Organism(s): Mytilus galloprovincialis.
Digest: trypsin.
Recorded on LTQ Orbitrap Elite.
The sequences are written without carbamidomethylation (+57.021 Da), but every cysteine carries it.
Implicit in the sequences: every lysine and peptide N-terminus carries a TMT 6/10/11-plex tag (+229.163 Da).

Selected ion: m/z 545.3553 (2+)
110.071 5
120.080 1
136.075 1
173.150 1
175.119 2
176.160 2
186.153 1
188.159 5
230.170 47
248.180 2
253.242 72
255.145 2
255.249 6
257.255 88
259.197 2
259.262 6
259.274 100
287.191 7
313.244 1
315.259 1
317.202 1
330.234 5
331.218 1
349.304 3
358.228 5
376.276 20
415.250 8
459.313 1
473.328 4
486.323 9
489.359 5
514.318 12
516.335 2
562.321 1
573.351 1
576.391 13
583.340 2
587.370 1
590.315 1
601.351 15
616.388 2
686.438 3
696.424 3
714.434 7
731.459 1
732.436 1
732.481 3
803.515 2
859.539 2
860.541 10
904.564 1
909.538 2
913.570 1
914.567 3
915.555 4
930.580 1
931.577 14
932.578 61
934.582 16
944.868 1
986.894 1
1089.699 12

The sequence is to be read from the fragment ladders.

For the precursor at m/z 545.3553 in charge state 2+, the neutral mass is 1088.696 Da.

y series, C-terminal end first, starting from the mass of water plus a proton (19.018):
y1 376.276: +357.258 = K(+229.16)
y2 489.359: +113.083 = L/I
y3 576.391: +87.032 = S
y? 732.481: +156.090 = a gap that may be R, or G + V (this step gives no order)
y? 803.515: +71.034 = A
Delta (MH+ - last y): 286.19 = G with the terminal +229.16

b ions in order from the N-terminus, measured from a proton (1.007):
b1 287.191: +286.184 = G with the terminal +229.16
b2 358.228: +71.037 = A
b3 415.250: +57.022 = G
b4 514.318: +99.068 = V
b5 601.351: +87.033 = S
b6 714.434: +113.083 = L/I
Subtracting water and the last b ion from MH+: 357.26 = K(+229.16)

The peptide that matches is GAGVSIK, with a calculated mass of 1088.696 Da. Note that the steps do not separate L from I.

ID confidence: 99%
Peak annotations: whole tag = 230.170, a1 = 259.197, b1 = 287.191, a2 = 330.234, b2 = 358.228, y1 = 376.276, b3 = 415.250, a4 = 486.323, y2 = 489.359, b4 = 514.318, a5 = 573.351, y3 = 576.391, b5-H2O = 583.340, b5 = 601.351, a6 = 686.438, b6-H2O = 696.424, b6 = 714.434, y5 = 732.481, y6 = 803.515, precursor = 1089.699